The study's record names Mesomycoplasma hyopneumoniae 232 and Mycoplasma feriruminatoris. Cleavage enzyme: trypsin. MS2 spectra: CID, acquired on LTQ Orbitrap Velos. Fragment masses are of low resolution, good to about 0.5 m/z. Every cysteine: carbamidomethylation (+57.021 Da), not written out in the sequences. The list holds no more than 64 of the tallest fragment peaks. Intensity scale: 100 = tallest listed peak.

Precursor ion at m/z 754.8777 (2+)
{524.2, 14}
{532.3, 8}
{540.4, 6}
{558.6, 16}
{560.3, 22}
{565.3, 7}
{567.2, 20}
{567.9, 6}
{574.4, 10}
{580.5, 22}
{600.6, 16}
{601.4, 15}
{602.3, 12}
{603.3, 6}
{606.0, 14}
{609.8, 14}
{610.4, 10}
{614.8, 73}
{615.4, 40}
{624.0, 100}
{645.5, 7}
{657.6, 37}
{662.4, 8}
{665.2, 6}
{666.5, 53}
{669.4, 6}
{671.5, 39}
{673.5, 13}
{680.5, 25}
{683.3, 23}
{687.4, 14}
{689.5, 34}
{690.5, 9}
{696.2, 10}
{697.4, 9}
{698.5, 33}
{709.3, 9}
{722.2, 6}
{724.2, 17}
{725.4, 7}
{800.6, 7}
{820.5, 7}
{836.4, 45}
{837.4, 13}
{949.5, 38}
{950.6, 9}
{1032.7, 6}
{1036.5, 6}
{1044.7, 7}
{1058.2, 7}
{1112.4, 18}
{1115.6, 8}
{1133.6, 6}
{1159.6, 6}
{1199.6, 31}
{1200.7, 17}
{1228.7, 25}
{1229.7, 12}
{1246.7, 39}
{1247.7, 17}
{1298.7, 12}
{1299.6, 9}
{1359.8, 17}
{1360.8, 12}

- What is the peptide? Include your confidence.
  LPVSYIFSHDSLM - confident, 99%

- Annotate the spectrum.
  532.3: a5; 560.3: b5; 580.5: b10(2+); 600.6: y10(2+); 602.3: y5; 603.3: y5 iso1; 624.0: b11(2+); 645.5: a6; 673.5: b6; 680.5: b12(2+); 689.5: y6; 690.5: y6 iso1; 698.5: y12(2+); 820.5: b7; 836.4: y7; 837.4: y7 iso1; 949.5: y8; 950.6: y8 iso1; 1044.7: b9; 1112.4: y9; 1159.6: b10; 1199.6: y10; 1200.7: y10 iso1; 1228.7: b11-H2O; 1229.7: b11-H2O iso1; 1246.7: b11; 1247.7: b11 iso1; 1298.7: y11; 1299.6: y11 iso1; 1359.8: b12; 1360.8: b12 iso1

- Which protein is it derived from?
  transketolase (tktA, Q600M4, Mesomycoplasma hyopneumoniae), residues 428 to 440.

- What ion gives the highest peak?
  That's b11(2+) at m/z 624.0, in other words the first 11 residues (LPVSYIFSHDS), charge 2+.

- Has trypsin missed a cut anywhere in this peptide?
  No, none.

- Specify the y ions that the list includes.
  y5, y6, y7, y8, y9, y10, y11 and y12.